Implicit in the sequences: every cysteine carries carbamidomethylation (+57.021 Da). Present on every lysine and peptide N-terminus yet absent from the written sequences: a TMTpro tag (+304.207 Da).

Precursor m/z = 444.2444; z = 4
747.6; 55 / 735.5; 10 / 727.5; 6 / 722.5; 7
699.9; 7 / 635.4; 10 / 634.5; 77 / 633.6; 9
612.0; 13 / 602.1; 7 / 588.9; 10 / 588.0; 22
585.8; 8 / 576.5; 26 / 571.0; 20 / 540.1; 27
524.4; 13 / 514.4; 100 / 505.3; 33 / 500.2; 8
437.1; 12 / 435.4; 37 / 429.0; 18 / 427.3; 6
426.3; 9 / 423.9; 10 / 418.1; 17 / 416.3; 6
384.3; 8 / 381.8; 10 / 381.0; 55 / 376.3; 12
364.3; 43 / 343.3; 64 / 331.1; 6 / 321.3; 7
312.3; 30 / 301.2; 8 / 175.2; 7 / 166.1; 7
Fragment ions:
y2++	166.1
y1	175.2
y8+++	343.3
y6++	364.3
b1	376.3
y9+++	381.0
b2	505.3
y8++	514.4
b6++	524.4
y9++	571.0
b3	634.5
y11++	699.9
b10++	722.5
y6	727.5
b4	747.6
Proposed peptides:
1. AEELHYPLGERR: 0.99
Modified residues: only the fixed ones; Monoisotopic mass: 1772.9494 Da; Precursor error: -0.5 ppm; Intensity explained: 60%; Bonds covered: 7 of 11; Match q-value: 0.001; Organism: Homo sapiens; Neutral mass: 1772.948 Da; Order taken from the database: H5-Y6, P7-E10

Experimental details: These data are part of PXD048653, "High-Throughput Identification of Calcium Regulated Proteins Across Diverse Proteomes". organism=Homo sapiens. Sample conditions: strain: HEK293T; material: cell lysate, soluble fraction after heating; treatment: thermal gradient 42-62 °C (PISA). For digestion, trypsin was used. Tandem mass spectra were obtained on Orbitrap Eclipse by means of CID fragmentation. Fragments were measured at unit resolution, so match them within 0.5 m/z.